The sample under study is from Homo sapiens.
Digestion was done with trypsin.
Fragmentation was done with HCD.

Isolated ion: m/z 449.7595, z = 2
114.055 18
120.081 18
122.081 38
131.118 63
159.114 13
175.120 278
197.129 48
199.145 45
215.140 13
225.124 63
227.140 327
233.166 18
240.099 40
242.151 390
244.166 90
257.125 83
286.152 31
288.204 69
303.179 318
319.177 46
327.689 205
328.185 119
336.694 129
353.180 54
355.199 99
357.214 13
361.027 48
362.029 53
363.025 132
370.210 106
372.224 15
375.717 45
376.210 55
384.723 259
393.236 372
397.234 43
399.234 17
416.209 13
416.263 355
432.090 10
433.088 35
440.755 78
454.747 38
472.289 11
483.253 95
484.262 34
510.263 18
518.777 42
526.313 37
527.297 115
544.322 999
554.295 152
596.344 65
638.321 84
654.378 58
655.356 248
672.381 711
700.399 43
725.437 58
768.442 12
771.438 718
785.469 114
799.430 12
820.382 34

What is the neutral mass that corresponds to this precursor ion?
Neutral mass: 897.504 Da; formula: (m/z − 1.00728) × 2.

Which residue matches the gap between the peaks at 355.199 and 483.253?
Difference 128.054, in line with glutamine (Q) (residue mass 128.059).

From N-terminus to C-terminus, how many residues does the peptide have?
Peptide length = 7 residues.

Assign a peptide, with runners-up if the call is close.
[Acetyl]-ALQQLQR (99%)

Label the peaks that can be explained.
114.055 b(1), 175.120 y(1), 199.145 a(2), 227.140 b(2), 242.151 int(LQ), 257.125 int(QQ), 286.152 y(2)-17, 303.179 y(2), 328.185 y(5)-17^2, 336.694 y(5)^2, 355.199 b(3), 370.210 int(LQQ), 384.723 y(6)-17^2, 393.236 y(6)^2, 399.234 y(3)-17, 416.263 y(3), 440.755 precursor-18^2, 483.253 b(4), 526.313 y(4)-18, 527.297 y(4)-17, 544.322 y(4), 596.344 b(5), 655.356 y(5)-17, 672.381 y(5), 768.442 y(6)-17, 785.469 y(6)

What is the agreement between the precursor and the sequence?
Calc. m/z 449.7589, error +1.4 ppm.

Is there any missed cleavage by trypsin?
None were missed.

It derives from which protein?
Glutathione peroxidase 7 (GPX7, Q96SL4), residues 66 to 72.